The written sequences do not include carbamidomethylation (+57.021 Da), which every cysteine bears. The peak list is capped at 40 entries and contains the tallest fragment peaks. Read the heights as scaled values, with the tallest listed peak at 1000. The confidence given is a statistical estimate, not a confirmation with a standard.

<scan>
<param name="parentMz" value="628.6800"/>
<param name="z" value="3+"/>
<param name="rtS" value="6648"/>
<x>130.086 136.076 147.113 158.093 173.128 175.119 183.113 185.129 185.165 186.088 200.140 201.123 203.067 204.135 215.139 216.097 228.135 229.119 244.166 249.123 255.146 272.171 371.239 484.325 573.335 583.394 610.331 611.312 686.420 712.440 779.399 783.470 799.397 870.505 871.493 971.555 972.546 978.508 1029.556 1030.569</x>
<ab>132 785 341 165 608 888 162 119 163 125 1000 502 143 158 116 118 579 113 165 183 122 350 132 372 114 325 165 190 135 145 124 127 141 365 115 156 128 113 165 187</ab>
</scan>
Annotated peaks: 175.119 = y1 +R, 272.171 = y2 +P, 371.239 = y3 +V, 484.325 = y4 +I, 583.394 = y5 +V, 712.440 = y6 +E, 783.470 = y7 +A, 870.505 = y8 +S, 971.555 = y9 +T, 201.123 = b2 +TV, 799.397 = b7, 158.093 = y1-NH3, 255.146 = y2-NH3, 183.113 = b2-H2O, 173.128 = a2, 200.140 = internal NL-CO, 215.139 = internal LT, 228.135 = internal NL, 229.119 = internal EV
Sequences that fit:
- TVNELQNLTSAEVIVPR picked at isotope +1 (prob. 90%)
Mods: none | Elemental formula: C81H139N23O28 | Calculated mass: 1882.0160 Da | Species: Homo sapiens

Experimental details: This one is from Homo sapiens. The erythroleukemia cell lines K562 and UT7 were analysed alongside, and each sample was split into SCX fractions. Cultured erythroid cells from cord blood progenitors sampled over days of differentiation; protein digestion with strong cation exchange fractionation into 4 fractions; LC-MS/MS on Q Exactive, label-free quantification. Sample details: material: cord blood-derived erythroid cells; fraction: SCX fraction 2; method: Q Exactive, label-free. Protease for the digest: trypsin. The experiment used HCD for fragmentation.